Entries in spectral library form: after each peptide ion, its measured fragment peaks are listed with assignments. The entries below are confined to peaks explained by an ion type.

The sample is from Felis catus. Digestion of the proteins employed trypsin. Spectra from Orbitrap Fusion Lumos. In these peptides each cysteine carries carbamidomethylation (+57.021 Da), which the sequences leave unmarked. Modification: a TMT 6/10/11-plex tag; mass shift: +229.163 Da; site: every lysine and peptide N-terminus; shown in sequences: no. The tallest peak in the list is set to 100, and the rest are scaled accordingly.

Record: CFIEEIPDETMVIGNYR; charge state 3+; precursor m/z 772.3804
102.055:7 (imm. E)
104.052:2 (imm. M)
120.080:4 (imm. F)
136.075:3 (imm. Y)
158.092:1 (y1-NH3)
175.118:7 (y1)
185.091:6 (internal-PD-CO)
213.086:20 (internal-PD)
230.170:8 (cleaved tag)
231.097:2 (internal-ET)
233.095:1 (internal-TM)
241.081:3 (internal-EE-H2O)
245.076:2 (internal-DE)
259.092:4 (internal-EE)
321.155:4 (y2-NH3)
328.113:3 (internal-DET-H2O)
338.182:3 (y2)
342.129:15 (internal-PDE)
346.124:3 (internal-DET)
362.206:1 (a1)
390.200:10 (b1)
435.197:2 (y3-NH3)
443.176:8 (internal-PDET)
452.225:3 (y3)
477.164:1 (internal-DETM)
492.219:2 (y4-NH3)
509.245:23 (y4)
537.268:20 (b2)
574.217:3 (internal-PDETM)
605.303:3 (y5-NH3)
622.330:27 (y5)
647.807:1 (y11²⁺)
650.352:22 (b3)
673.285:4 (internal-PDETMV)
721.397:24 (y6)
751.399:4 (a4)
779.393:41 (b4)
852.436:17 (y7)
880.440:15 (a5)
908.435:100 (b5)
953.483:17 (y8)
993.523:7 (a6)
1003.515:1 (b6-H2O)
1021.519:41 (b6)
1064.516:3 (y9-H2O)
1082.525:14 (y9)
1179.545:2 (y10-H2O)
1197.551:12 (y10)
1233.596:2 (b8)
1276.592:3 (y11-H2O)
1294.603:38 (y11)
1445.669:1 (b10-H2O)
Estimated confidence: 99%

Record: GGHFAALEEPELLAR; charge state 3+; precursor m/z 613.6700
102.055:4 (imm. E)
110.071:11 (imm. H)
120.080:62 (imm. F)
175.118:21 (y1)
185.128:3 (internal-AL)
199.107:4 (internal-EP-CO)
215.139:3 (internal-LE-CO)
219.112:3 (internal-FA)
227.101:8 (internal-EP)
230.169:23 (cleaved tag)
241.139:38 (b3²⁺)
243.133:4 (internal-LE)
246.155:7 (y2)
290.150:3 (internal-FAA)
314.171:7 (internal-ALE)
314.673:69 (b4²⁺)
340.186:9 (internal-PEL)
344.212:12 (b2)
349.713:7 (y6²⁺)
350.191:99 (b5²⁺)
359.238:8 (y3)
385.209:4 (internal-AALE)
385.710:79 (b6²⁺)
442.253:5 (b7²⁺)
453.275:17 (a3)
472.323:16 (y4)
481.270:100 (b3)
506.773:10 (b8²⁺)
571.290:4 (b9²⁺)
583.352:3 (y5-H2O)
600.347:5 (a4)
601.362:10 (y5)
628.338:12 (b4)
671.379:4 (a5)
681.390:3 (y6-NH3)
698.417:76 (y6)
699.374:13 (b5)
770.411:18 (b6)
809.450:6 (y7-H2O)
827.458:29 (y7)
938.485:8 (y8-H2O)
956.500:57 (y8)
1012.543:5 (b8)
1069.579:24 (y9)
1140.620:31 (y10)
1211.654:11 (y11)
Estimated confidence: 99%

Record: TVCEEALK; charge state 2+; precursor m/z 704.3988
230.169:100 (cleaved tag)
331.217:33 (b1)
376.275:69 (y1)
430.285:16 (b2)
489.359:15 (y2)
560.396:19 (y3)
672.410:11 (y4-NH3)
689.437:12 (y4)
695.395:17 (prec-H2O²⁺)
719.360:9 (b4)
818.485:9 (y5)
848.399:25 (b5)
919.437:31 (b6)
978.512:24 (y6)
1032.520:21 (b7)
1077.578:10 (y7)
Estimated confidence: 99%

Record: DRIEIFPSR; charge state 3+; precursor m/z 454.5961
102.055:16 (imm. E)
112.086:17 (imm. R-NH3)
120.080:62 (imm. F)
157.097:8 (internal-PS-CO)
158.092:21 (y1-NH3)
175.118:91 (y1)
180.105:8 (y3²⁺)
185.092:8 (internal-PS)
230.170:41 (cleaved tag)
245.125:12 (y2-NH3)
251.152:40 (b2²⁺)
262.150:8 (y2)
341.192:9 (y3-H2O)
342.177:32 (y3-NH3)
345.196:22 (b1)
359.203:85 (y3)
372.215:100 (b4²⁺)
428.757:53 (b5²⁺)
448.592:34 (prec-H2O³⁺)
484.270:35 (b2-NH3)
502.292:98 (b6²⁺)
506.271:75 (y4)
509.295:42 (y8²⁺)
550.818:15 (b7²⁺)
585.327:9 (b8-H2O²⁺)
594.333:25 (b8²⁺)
597.355:43 (b3-NH3)
602.324:8 (y5-NH3)
619.355:52 (y5)
726.397:85 (b4-NH3)
730.387:16 (y6-H2O)
743.422:12 (b4)
748.397:26 (y6)
839.481:23 (b5-NH3)
856.506:9 (b5)
861.480:26 (y7)
975.582:10 (a6)
1003.574:14 (b6)
Estimated confidence: 99%

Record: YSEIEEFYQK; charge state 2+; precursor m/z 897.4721
120.080:10 (imm. F)
136.075:12 (imm. Y)
230.169:100 (cleaved tag)
365.237:11 (a1)
376.273:55 (y1)
393.231:27 (b1)
480.262:14 (b2)
487.303:8 (y2-NH3)
504.330:28 (y2)
581.310:11 (a3)
609.303:47 (b3)
667.393:22 (y3)
722.388:20 (b4)
814.460:19 (y4)
851.429:33 (b5)
888.459:21 (prec-H2O²⁺)
943.501:9 (y5)
952.471:9 (a6)
980.467:39 (b6)
1072.540:25 (y6)
1127.535:22 (b7)
1185.624:17 (y7)
1290.595:12 (b8)
1401.695:20 (y9)
1418.658:14 (b9)
Estimated confidence: 99%

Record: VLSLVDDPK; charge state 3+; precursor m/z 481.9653
183.113:2 (internal-LS-H2O)
201.123:2 (internal-LS)
203.066:2 (internal-DD-CO)
215.102:4 (internal-VD)
230.169:29 (cleaved tag)
231.061:2 (internal-DD)
237.167:33 (y2²⁺)
301.243:7 (a1)
329.238:12 (b1)
330.128:3 (internal-VDD)
376.275:56 (y1)
442.321:15 (b2)
473.327:100 (y2)
501.359:2 (a3)
511.343:19 (b3-H2O)
529.353:58 (b3)
588.354:6 (y3)
614.442:11 (a4)
624.426:14 (b4-H2O)
642.436:54 (b4)
685.367:2 (y4-H2O)
703.380:10 (y4)
741.506:6 (b5)
856.531:6 (b6)
971.555:8 (b7)
Estimated confidence: 99%